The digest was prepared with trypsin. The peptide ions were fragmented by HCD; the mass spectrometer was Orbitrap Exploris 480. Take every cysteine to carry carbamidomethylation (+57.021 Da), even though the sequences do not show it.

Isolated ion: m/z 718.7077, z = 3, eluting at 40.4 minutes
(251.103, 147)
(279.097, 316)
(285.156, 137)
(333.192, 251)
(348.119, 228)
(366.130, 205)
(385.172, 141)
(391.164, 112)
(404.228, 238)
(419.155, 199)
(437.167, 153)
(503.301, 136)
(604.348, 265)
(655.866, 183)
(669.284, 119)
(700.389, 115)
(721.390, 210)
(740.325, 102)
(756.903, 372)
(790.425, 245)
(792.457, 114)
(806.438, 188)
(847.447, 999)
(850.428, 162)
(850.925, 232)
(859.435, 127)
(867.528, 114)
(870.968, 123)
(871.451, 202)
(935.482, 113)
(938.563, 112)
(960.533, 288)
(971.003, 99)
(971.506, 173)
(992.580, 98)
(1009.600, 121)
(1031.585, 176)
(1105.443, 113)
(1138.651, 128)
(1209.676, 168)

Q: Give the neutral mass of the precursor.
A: 2153.101 Da, from (m/z − 1.00728) × 3.

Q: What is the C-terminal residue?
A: It is arginine (R).

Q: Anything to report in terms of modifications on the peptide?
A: No, there is none to report.

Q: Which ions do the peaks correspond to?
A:
ion	m/z
b3	285.156
y12^2+	655.866
y13^2+	721.390
y14^2+	756.903
y15^2+	806.438
y7	867.528
y16^2+	870.968
y17^2+	935.482
y8	938.563
y18^2+	971.003
y18^2+ isotope	971.506
y9-NH3	992.580
y9	1009.600
y10	1138.651
y11	1209.676

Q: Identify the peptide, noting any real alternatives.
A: VNAEEVAMTAEAAHVVMLLR (prob. 0.99)
Likely co-fragmented peptide: YDSAPATDGSGTALGWTVAWK, 3+, precursor 718.68. Ions: b2 279.097, y2 333.192, b3 366.130, y3 404.228, b4 437.167, y4 503.301, y5 604.348, y6 790.425, y7 847.447, y8 960.533